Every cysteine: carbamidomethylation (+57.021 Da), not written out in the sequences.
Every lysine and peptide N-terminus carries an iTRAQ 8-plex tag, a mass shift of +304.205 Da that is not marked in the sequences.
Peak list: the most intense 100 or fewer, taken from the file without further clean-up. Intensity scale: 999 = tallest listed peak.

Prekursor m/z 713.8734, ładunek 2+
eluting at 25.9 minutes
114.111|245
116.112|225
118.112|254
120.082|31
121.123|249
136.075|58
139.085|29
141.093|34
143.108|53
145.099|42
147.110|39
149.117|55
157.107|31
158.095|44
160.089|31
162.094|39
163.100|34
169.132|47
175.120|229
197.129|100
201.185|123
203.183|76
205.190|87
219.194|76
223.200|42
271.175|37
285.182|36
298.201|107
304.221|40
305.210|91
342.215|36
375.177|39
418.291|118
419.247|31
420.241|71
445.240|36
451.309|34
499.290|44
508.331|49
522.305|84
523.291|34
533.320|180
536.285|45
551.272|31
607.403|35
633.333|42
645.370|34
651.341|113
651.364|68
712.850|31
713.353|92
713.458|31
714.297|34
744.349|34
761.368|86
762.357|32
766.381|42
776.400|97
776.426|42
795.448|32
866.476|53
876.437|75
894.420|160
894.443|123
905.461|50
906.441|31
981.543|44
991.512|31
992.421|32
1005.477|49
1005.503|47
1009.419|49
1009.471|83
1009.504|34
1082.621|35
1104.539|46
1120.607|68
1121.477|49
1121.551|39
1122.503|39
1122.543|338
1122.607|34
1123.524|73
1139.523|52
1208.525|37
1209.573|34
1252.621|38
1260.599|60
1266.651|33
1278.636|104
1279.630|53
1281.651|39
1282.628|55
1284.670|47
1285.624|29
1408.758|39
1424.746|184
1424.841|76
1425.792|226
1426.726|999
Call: LDQDEYALR, very high, 99%
Modifications: only the fixed ones
Monoisotopic mass: 1425.7407 Da
Matched intensity: 36%
Bonds covered: 6 of 8
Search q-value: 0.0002
Source protein: Trifunctional enzyme subunit beta, mitochondrial (HADHB, A0ABI7XL76)
Location: 274-282
Organism: Felis catus
Measured neutral mass: 1425.732 Da
Labelled peaks: 175.120 y1 | 522.305 y4 | 651.341 y5 | 766.381 y6 | 894.443 y7 | 1009.471 y8 | 418.291 b1 | 533.320 b2 | 776.400 b4 | 905.461 b5 | 1252.621 b8 | 157.107 y1-18 | 158.095 y1-17 | 271.175 y2-17 | 342.215 y3-17 | 633.333 y5-18 | 375.177 y6-17^2 | 876.437 y7-18 | 992.421 y8-17 | 1121.551 b7-18 | 1122.543 b7-17 | 136.075 imm. Y | 114.111 tag reporter | 116.112 tag reporter | 118.112 tag reporter | 121.123 tag reporter

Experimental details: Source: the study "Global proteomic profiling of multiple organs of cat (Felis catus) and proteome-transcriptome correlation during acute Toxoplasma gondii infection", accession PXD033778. The analysed material came from Felis catus. Protease used: trypsin. Instrument of acquisition: TripleTOF 5600.